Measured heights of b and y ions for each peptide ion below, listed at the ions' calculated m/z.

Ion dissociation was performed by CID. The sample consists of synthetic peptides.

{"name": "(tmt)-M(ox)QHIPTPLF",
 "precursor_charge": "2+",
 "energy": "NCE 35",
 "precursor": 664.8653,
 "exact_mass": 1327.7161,
 "mz_array": [279.170,376.223,377.206,378.207,426.734,477.271,525.784,574.324,582.326,642.323,687.408,755.407,852.460,952.525,953.508],
 "intensity_array": [20,380,60,50,10,110,30,470,480,170,50,999,10,20,310],
 "ann": ["y2","y3","b1","b4^2+","b5^2+","y4","b7^2+","y5","b8^2+","b3","y6","b4","b5","y8","b6"]}

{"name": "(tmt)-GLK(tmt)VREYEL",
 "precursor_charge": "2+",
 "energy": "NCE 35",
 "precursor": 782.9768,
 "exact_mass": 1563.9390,
 "mz_array": [287.192,400.276,428.805,506.855,553.250,571.377,583.343,639.885,652.908,709.352,717.429,757.534,808.420,856.602,1012.703,1165.678,1278.762],
 "intensity_array": [50,50,60,320,20,290,40,80,280,400,999,150,110,90,10,110,70],
 "ann": ["b1","b2","b4^2+","b5^2+","y4","b6^2+","y7^2+","y8^2+","b7^2+","y5","b8^2+","b3","y6","b4","b5","y7","y8"]}

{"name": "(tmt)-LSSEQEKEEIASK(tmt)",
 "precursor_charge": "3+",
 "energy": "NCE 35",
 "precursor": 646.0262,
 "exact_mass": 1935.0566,
 "mz_array": [376.276,388.739,463.308,516.282,517.318,534.345,580.803,581.829,701.867,710.380,737.385,776.472,780.901,905.514,1031.557],
 "intensity_array": [260,10,649,160,50,999,180,50,430,10,260,130,90,70,20],
 "ann": ["y1","y5^2+","y2","b7^2+","b3","y3","b8^2+","y8^2+","b10^2+","y10^2+","b11^2+","y5","b12^2+","y6","b7"]}

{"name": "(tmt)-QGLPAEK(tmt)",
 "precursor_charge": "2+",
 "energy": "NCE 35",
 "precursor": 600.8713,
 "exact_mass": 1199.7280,
 "mz_array": [358.229,376.276,415.250,505.318,528.334,576.355,625.387,673.408,696.424,786.492,825.467,843.514],
 "intensity_array": [140,210,230,70,649,40,10,999,40,60,110,280],
 "ann": ["b1","y1","b2","y2","b3","y3","b4","y4","b5","y5","b6","y6"]}

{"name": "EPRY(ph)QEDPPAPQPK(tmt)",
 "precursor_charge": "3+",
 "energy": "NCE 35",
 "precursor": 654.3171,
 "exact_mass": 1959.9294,
 "mz_array": [313.620,349.724,376.276,377.650,385.242,433.768,473.328,482.295,499.684,539.808,548.211,596.737,601.387,604.330,626.233,632.256,680.782,698.440,744.811,769.477,793.338,866.530,867.924,916.451,998.362,1263.504],
 "intensity_array": [10,490,80,10,10,30,390,999,10,250,30,50,110,50,40,410,20,250,110,20,10,30,10,10,130,110],
 "ann": ["b4^2+","y4^2+","y1","b5^2+","y5^2+","y6^2+","y2","y7^2+","b7^2+","y8^2+","b8^2+","b9^2+","y3","y9^2+","b4","b10^2+","b11^2+","y4","b12^2+","y5","b13^2+","y6","y12^2+","y13^2+","b7","b10"]}

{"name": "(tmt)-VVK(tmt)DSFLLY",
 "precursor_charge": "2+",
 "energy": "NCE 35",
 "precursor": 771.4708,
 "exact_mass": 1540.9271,
 "mz_array": [329.239,428.307,450.800,494.316,567.850,624.392,680.934,900.592,1114.635,1134.692,1213.703,1247.776],
 "intensity_array": [30,20,400,60,290,959,999,30,30,20,40,20],
 "ann": ["b1","b2","b4^2+","b5^2+","b6^2+","b7^2+","b8^2+","b4","y7","b6","y8","b7"]}

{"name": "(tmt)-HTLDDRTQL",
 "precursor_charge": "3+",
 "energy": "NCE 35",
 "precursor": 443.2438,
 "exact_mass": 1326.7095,
 "mz_array": [132.102,184.118,234.642,260.160,291.184,348.698,361.208,367.229,374.185,406.211,430.727,468.277,481.251,484.262,517.309,534.785,581.361,598.815,632.336,696.388,747.363,860.447],
 "intensity_array": [30,40,150,10,230,300,30,310,10,170,20,300,50,70,80,90,30,999,170,30,819,50],
 "ann": ["y1","b1^2+","b2^2+","y2","b3^2+","b4^2+","y3","b1","y6^2+","b5^2+","y7^2+","b2","y8^2+","b6^2+","y4","b7^2+","b3","b8^2+","y5","b4","y6","y7"]}

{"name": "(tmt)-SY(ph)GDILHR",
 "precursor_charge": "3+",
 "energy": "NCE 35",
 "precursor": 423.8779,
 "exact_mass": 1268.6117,
 "mz_array": [156.593,175.119,213.135,269.677,312.178,317.202,327.190,355.701,477.216,538.346,548.257,560.232,617.253,653.373,732.280,845.364,958.448],
 "intensity_array": [100,400,270,879,969,30,40,20,80,50,250,70,80,30,999,310,60],
 "ann": ["y2^2+","y1","y3^2+","y4^2+","y2","b1","y5^2+","y6^2+","y7^2+","y4","b7^2+","b2","b3","y5","b4","b5","b6"]}

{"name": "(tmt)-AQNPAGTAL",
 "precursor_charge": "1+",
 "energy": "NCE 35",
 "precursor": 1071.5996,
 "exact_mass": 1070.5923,
 "mz_array": [301.207,429.266,529.298,543.309,640.362,643.341,711.399,768.420,771.400,869.468,940.505],
 "intensity_array": [30,230,130,799,130,30,450,380,40,979,999],
 "ann": ["b1","b2","y6","b3","b4","y7","b5","b6","y8","b7","b8"]}

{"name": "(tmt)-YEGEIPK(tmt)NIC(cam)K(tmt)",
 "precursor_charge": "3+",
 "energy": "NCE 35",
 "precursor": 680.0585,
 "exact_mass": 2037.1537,
 "mz_array": [376.276,393.234,522.276,536.306,560.849,579.298,609.376,638.371,649.390,665.918,695.393,708.340,730.439,751.935,758.950,763.433,821.424,823.471,831.950,918.477,1120.691,1217.744],
 "intensity_array": [80,90,210,200,30,50,999,110,150,210,230,460,20,190,370,130,370,290,90,20,20,90],
 "ann": ["y1","b1","b2","y2","y5^2+","b3","y6^2+","b7^2+","y3","y7^2+","b8^2+","b4","y8^2+","b9^2+","y9^2+","y4","b5","y10^2+","b10^2+","b6","y5","y6"]}

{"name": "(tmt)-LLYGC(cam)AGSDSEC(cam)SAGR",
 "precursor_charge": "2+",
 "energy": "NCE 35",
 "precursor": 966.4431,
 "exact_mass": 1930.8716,
 "mz_array": [343.254,390.210,456.338,550.240,619.402,628.735,657.246,676.423,679.283,766.315,795.320,836.454,881.342,907.491,1025.395,1051.544,1096.432,1166.571,1253.603,1256.463,1313.484,1382.646,1476.548,1542.677,1589.632,1629.709,1700.746,1757.767],
 "intensity_array": [210,20,340,170,280,10,20,110,20,999,40,160,60,210,200,60,150,819,50,100,480,190,390,30,340,30,30,80],
 "ann": ["b1","y4","b2","y5","b3","y12^2+","y13^2+","b4","y6","y7","y15^2+","b5","y8","b6","y10","b8","y11","b9","b10","y12","y13","b11","y14","b12","y15","b13","b14","b15"]}

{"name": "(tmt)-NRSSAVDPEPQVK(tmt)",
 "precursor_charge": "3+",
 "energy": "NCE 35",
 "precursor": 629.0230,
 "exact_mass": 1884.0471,
 "mz_array": [350.731,376.276,422.746,463.779,475.344,480.259,593.307,603.403,700.456,705.862,755.397,926.551,959.511,1185.606],
 "intensity_array": [70,40,20,10,40,999,150,20,120,10,20,380,30,30],
 "ann": ["y4^2+","y1","b6^2+","y6^2+","y2","b7^2+","b9^2+","y3","y4","b11^2+","b12^2+","y6","b7","b9"]}

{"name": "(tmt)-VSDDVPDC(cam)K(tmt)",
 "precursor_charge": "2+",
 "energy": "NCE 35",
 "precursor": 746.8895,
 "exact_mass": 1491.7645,
 "mz_array": [329.239,376.276,416.271,531.298,536.306,646.325,651.333,842.446,847.455,957.473,962.481,1077.508,1117.503,1164.540],
 "intensity_array": [70,30,30,340,829,999,40,10,549,519,320,40,20,160],
 "ann": ["b1","y1","b2","b3","y2","b4","y3","b6","y5","b7","y6","y7","b8","y8"]}

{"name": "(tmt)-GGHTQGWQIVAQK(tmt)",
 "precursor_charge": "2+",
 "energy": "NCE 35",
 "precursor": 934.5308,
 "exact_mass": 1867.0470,
 "mz_array": [287.192,344.213,376.276,384.204,477.243,481.272,504.334,541.272,575.371,579.845,582.320,597.815,647.349,674.440,682.867,694.398,710.378,746.897,762.928,767.400,787.524,791.439,915.582,953.479,1081.538,1101.662,1158.683,1194.622,1286.742,1293.690,1364.727,1387.790,1492.786,1524.848,1581.870],
 "intensity_array": [30,100,360,30,20,260,390,160,999,10,190,80,70,729,120,20,480,70,100,320,420,60,470,350,669,230,699,589,340,779,370,280,260,90,30],
 "ann": ["b1","b2","y1","b6^2+","b7^2+","b3","y2","b8^2+","y3","y8^2+","b4","b9^2+","b10^2+","y4","b11^2+","y10^2+","b5","b12^2+","y11^2+","b6","y5","y12^2+","y6","b7","b8","y7","y8","b9","y9","b10","b11","y10","b12","y11","y12"]}